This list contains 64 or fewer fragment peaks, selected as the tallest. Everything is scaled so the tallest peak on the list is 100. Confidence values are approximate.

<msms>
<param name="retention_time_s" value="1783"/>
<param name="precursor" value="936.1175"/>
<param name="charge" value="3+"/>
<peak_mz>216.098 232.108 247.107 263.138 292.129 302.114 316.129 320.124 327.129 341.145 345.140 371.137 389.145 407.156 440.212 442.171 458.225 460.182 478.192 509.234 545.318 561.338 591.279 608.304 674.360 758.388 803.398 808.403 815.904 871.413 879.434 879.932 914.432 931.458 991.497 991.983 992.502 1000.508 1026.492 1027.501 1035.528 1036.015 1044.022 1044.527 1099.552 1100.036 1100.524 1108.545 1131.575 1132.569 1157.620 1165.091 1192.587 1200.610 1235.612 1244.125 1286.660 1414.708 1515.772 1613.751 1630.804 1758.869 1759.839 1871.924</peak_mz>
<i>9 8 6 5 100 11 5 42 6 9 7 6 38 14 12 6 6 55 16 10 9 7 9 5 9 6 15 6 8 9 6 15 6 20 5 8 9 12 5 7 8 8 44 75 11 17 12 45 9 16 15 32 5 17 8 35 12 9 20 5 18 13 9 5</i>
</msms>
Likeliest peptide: [+57.0215]-DFSALESQLQDTQELLQEENRQK [0.65]; D[+57.0215]FSALESQLQDTQELLQEENRQK [0.05]
Assignments, assuming the first:
mz,ion
216.10,int SQ
292.13,a2
302.11,b2-H2O
320.12,b2
327.13,int ESQ-H2O
345.14,int ESQ
389.15,b3-H2O
407.16,b3
458.23,int LESQ
460.18,b4-H2O
478.19,b4
545.32,y4
591.28,b5
674.36,y5
758.39,y12++
803.40,y6
815.90,y13++
871.41,y14-NH3++
879.93,y14++
914.43,y7-NH3
931.46,y7
991.50,y16-H2O++
991.98,y16-NH3++
1000.51,y16++
1027.50,y8-NH3
1035.53,y17-NH3++
1044.02,y17++
1044.53,y8
1099.55,y18-H2O++
1100.04,y18-NH3++
1108.55,y18++
1157.62,y9
1165.09,y19++
1200.61,y20++
1235.61,y21-NH3++
1244.13,y21++
1286.66,y10
1414.71,y11
1515.77,y12
1613.75,y13-NH3
1630.80,y13
1758.87,y14
1871.92,y15

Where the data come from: Sample: Homo sapiens. Recorded for this sample: material: cell-derived xenograft tumor; extract: HA-agarose immunoprecipitate, tryptic digest. Digestion protease: trypsin. Instrument and fragmentation method: Q Exactive HF, HCD.